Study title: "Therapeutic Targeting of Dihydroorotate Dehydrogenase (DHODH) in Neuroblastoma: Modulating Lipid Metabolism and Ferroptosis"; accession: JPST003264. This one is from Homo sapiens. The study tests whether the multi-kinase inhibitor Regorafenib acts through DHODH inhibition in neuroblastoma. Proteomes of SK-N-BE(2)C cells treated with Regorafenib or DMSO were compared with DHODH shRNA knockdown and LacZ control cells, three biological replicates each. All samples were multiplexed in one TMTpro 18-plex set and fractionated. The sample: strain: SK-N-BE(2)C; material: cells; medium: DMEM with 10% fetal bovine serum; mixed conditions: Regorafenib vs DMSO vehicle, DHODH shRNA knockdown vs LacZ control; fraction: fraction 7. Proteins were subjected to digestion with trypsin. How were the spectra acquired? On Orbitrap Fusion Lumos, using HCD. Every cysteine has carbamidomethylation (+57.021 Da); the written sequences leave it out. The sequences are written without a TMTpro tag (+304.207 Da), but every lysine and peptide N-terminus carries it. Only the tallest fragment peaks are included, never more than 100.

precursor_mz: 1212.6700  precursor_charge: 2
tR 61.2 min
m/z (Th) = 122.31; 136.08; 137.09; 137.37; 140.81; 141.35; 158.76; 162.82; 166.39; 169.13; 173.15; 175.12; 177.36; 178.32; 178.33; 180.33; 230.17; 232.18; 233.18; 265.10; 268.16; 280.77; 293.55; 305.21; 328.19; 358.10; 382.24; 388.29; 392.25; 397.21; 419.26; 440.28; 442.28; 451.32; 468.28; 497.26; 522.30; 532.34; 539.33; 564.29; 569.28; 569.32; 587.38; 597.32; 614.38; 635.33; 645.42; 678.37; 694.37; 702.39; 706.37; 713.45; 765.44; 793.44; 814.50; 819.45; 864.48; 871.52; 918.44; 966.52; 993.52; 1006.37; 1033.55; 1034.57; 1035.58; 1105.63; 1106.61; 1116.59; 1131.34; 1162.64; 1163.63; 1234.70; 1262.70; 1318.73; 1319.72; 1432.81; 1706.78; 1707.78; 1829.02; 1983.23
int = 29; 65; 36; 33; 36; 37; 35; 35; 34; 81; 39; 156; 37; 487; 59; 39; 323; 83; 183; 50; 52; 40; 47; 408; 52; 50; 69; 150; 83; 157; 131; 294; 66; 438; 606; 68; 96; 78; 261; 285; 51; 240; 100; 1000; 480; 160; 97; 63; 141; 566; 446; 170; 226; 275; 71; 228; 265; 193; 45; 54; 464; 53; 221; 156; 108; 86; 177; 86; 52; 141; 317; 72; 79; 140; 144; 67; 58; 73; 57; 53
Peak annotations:
m/z 451.32: y1
m/z 614.38: y2
m/z 713.45: y3
m/z 814.50: y4
m/z 871.52: y5
m/z 1105.63: y7
m/z 1162.64: y8
m/z 1318.73: y10
m/z 468.28: b1
m/z 597.32: b2
m/z 694.37: b3
m/z 793.44: b4
m/z 864.48: b5
m/z 993.52: b6
m/z 1106.61: b7
m/z 1163.63: b8
m/z 1262.70: b9
m/z 1319.72: b10
m/z 440.28: a1
m/z 569.32: a2
m/z 765.44: a4
m/z 1234.70: a9
m/z 268.16: int. PVA
m/z 397.21: int. EPVA
m/z 136.08: imm. Y
m/z 305.21: tag ion
Assignment: YEPVAEIGVGAYGTVYK
Estimated confidence: confident
Modifications: only the fixed ones | Chemical formula: C101[13C]14H176N20[15N]4O32 | Intensity explained: 52% | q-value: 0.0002 | Taxon: Homo sapiens